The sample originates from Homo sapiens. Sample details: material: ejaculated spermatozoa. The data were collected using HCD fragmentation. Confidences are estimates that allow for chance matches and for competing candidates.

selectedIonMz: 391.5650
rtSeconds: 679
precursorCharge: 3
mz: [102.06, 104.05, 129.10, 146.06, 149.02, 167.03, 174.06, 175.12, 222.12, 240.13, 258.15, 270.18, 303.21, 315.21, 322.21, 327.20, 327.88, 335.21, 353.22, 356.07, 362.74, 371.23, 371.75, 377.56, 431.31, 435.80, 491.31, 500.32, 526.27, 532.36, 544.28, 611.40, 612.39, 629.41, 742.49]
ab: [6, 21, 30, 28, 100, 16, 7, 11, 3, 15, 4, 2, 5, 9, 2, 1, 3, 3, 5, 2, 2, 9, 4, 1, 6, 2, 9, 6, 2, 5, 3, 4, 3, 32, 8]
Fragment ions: [(175.12, "y1 +R"), (303.21, "y2 +K"), (431.31, "y3 +K"), (532.36, "y4 +T"), (629.41, "y5 +P"), (315.21, "y5^2"), (742.49, "y6 +L"), (371.75, "y6^2"), (435.80, "y7^2 +K"), (500.32, "y8^2 +E"), (174.06, "b1 +[Acetyl]-M"), (544.28, "b4 +EKL"), (611.40, "y5-H2O"), (612.39, "y5-NH3"), (362.74, "y6-H2O^2"), (491.31, "y8-H2O^2"), (526.27, "b4-H2O"), (146.06, "a1"), (240.13, "internal-EK-H2O"), (258.15, "internal-EK"), (327.20, "internal-PTK"), (353.22, "internal-EKL-H2O"), (371.23, "internal-EKL"), (102.06, "imm. E"), (104.05, "imm. M")]
Possible peptides:
* [Acetyl]-MEKLPTKKR, 99%
Formula: C51H93N15O14S
Theoretical neutral mass: 1171.6747 Da
Precursor mass error: -1.3 ppm
Bond coverage: 8 of 8
Species: Homo sapiens
Measured neutral mass: 1171.673 Da
Order not fixed by the main ion series: none